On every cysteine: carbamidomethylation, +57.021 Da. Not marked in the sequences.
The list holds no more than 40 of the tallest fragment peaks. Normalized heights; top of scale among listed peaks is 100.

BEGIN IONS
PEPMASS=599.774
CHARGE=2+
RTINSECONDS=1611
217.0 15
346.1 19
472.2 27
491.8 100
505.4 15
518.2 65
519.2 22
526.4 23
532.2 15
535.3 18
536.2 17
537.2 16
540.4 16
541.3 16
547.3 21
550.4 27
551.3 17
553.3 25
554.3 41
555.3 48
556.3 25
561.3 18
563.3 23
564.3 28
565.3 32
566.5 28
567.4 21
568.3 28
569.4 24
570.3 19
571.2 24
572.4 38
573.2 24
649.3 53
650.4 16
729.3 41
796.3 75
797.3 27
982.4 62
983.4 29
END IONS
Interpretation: SEGEFMGDKAK
ID confidence: confident, 99%
Alternative assignments: none
Modifications: none
Cleavages seen: 5 of 10
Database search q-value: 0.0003
Order not shown by the fragments: S1-E2, G3-E4, G7-D8, K9-K11
Assignments:
  217.0 b2
  346.1 y3
  491.8 y9 2+
  518.2 y5
  519.2 y5 13C
  532.2 b5-H2O
  649.3 y6
  650.4 y6 13C
  796.3 y7
  797.3 y7 13C
  982.4 y9
  983.4 y9 13C

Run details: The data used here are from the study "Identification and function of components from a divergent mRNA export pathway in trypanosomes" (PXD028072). The sample comes from Trypanosoma cruzi Dm28c. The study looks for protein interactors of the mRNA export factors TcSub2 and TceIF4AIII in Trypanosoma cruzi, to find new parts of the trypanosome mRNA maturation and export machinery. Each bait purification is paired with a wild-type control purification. Affinity-purified proteins were run into 4–12% NuPAGE gel, silver-stained, excised and digested in-gel with trypsin; peptides were analysed by nano LC-MS/MS on C18 with an Orbitrap (data-dependent CID). The sample: strain: Dm28c; genotype: wild type. The protein sample was treated with trypsin for digestion. Note that the instrument was LTQ Orbitrap XL ETD. Fragments were measured at unit resolution, so match them within 0.5 m/z.